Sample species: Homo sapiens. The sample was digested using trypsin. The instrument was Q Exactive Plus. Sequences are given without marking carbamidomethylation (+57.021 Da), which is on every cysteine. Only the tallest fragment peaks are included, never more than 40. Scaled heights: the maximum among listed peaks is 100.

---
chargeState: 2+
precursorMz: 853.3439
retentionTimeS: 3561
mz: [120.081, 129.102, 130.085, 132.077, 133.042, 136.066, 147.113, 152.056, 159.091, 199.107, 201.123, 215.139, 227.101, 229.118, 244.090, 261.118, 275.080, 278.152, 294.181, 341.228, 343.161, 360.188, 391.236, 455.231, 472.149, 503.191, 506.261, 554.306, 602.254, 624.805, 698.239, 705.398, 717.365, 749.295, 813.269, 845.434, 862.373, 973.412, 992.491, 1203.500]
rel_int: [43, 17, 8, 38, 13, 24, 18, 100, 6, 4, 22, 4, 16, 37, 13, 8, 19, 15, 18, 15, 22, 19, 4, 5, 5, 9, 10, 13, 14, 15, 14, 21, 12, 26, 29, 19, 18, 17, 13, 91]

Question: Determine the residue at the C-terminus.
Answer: Residue: lysine (K).

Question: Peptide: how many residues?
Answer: Length: 13 residues.

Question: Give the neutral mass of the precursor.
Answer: Neutral mass = 2 × (m/z − 1.00728) = 1704.673 Da.

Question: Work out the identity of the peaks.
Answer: 147.113 is y1 +K, 278.152 is y2 +M, 391.236 is y3 +I, 506.261 is y4 +D, 749.295 is y5 +Y[Phospho], 862.373 is y6 +L, 1203.500 is y9 +PDE, 602.254 is y9 2+, 229.118 is b2 +VE, 343.161 is b3 +N, 503.191 is b4 +C, 129.102 is y1-H2O, 130.085 is y1-NH3, 973.412 is y7-H2O, 698.239 is b6-NH3, 201.123 is a2, 472.149 is LY[Phospho]D internal, 813.269 is PDELY[Phospho]D internal, 133.042 is Imm-C(cam)

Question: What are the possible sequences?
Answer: VENCPDELY[Phospho]DIMK
Estimated probability: 99%
Runners-up: none in contention

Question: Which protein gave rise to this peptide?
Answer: Tyrosine-protein kinase Lyn (LYN, P07948), residues 465 to 477.